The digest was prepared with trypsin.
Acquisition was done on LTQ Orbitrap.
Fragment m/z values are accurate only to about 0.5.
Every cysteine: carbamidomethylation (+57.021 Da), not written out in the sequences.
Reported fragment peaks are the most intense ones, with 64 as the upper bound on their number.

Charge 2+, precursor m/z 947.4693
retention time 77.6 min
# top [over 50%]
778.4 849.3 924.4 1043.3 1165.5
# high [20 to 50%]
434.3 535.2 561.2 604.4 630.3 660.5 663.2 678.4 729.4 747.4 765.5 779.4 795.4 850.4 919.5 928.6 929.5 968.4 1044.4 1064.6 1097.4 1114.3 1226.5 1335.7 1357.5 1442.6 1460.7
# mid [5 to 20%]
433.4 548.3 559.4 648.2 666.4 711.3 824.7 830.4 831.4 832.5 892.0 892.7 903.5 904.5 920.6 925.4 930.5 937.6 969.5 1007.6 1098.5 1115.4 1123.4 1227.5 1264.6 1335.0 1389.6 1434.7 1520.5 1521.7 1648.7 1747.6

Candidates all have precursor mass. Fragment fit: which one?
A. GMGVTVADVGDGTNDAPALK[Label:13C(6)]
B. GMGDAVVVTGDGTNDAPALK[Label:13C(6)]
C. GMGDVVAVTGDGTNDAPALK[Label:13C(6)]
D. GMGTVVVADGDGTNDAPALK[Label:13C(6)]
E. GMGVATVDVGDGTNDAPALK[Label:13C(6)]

Best fit: C
b and y ions matched: 9 for A, 13 for B, 16 for C, 9 for D and 9 for E.

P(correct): 0.99
Assigned peaks: 434.3 -> y4 | 1007.6 -> y10 | 1064.6 -> y11 | 1165.5 -> y12 | 1264.6 -> y13 | 1335.7 -> y14 | 1434.7 -> y15 | 630.3 -> b7 | 729.4 -> b8 | 830.4 -> b9 | 1389.6 -> b15 | 1460.7 -> b16 | 711.3 -> b8-18 | 1442.6 -> b16-18